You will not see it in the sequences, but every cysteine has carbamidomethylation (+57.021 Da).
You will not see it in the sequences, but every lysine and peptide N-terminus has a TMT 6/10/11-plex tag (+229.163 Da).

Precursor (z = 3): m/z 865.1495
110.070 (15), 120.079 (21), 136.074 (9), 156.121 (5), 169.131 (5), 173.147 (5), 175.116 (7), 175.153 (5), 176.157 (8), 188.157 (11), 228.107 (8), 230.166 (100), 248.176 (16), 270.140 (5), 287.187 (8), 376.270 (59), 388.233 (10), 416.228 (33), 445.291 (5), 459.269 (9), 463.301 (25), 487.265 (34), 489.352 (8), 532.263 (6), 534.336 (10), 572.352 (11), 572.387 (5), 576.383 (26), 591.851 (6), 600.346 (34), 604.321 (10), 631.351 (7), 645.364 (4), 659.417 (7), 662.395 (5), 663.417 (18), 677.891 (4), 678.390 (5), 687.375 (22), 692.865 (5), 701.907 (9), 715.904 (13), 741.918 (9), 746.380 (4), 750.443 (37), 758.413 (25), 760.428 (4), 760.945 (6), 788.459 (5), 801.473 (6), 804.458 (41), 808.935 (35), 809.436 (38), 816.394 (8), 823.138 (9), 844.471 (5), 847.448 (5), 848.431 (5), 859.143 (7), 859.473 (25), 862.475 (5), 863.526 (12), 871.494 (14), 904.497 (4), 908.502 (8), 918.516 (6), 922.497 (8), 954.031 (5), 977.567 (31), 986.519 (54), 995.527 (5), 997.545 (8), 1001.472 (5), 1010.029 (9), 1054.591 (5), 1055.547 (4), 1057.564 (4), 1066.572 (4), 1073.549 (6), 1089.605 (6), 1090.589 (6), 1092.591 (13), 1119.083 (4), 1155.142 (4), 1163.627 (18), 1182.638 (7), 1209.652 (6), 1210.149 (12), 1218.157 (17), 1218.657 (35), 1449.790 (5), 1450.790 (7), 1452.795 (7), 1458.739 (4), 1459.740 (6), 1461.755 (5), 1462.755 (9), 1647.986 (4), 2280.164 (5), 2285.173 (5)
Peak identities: y1 +K = 376.27 | y2 +S = 463.30 | y3 +L = 576.38 | y4 +S = 663.42 | y5 +S = 750.44 | y6 +L = 863.53 | y7 +N = 977.57 | y8 +N[+0.9840] = 1092.59 | y9 +A = 1163.63 | y10^2+ +K = 760.95 | y11^2+ +S = 804.46 | y13^2+ +LD = 918.52 | y14^2+ +A = 954.03 | y15^2+ +S = 997.55 | y17^2+ +AL = 1089.61 | b1 +G = 287.19 | b2 +E = 416.23 | b3 +A = 487.27 | b4 +L = 600.35 | b5 +S = 687.38 | b6 +A = 758.41 | b7 +L = 871.49 | b8 +D = 986.52 | b9 +S = 1073.55 | b10^2+ +K = 715.90 | b12^2+ +AN[+0.9840] = 808.94 | b14^2+ +NL = 922.50 | y2-H2O = 445.29 | b9-H2O = 1055.55 | b17-NH3^2+ = 1057.56 | a2 = 388.23 | a3 = 459.27 | a4 = 572.35 | p-H2O^3+ = 859.14 | p-NH3^3+ = 859.47 | int. DSKA = 631.35 | whole tag = 230.17 | b12^2+ 13C = 809.44
Proposed peptides:
1) GEALSALDSKAN[+0.9840]NLSSLSK - 99%
Formula: C103[13C]12H196N25[15N]3O38
Precursor error: -12.0 ppm
Protein match: Vesicle-trafficking protein SEC22b (Sec22b, O08547)
Taxon: Mus musculus
Measured neutral mass: 2592.427 Da
Order not shown by the fragments: none

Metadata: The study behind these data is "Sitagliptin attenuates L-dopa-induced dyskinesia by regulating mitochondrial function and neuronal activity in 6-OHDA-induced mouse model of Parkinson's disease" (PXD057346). Species of origin: Mus musculus. Conditions of this sample: run type: fraction series; material: striatum; mixed conditions: vehicle + L-dopa and sitagliptin + L-dopa; fraction: fraction 09. Protein cleavage by trypsin. Note that the data were acquired on Orbitrap Exploris 240 with HCD fragmentation.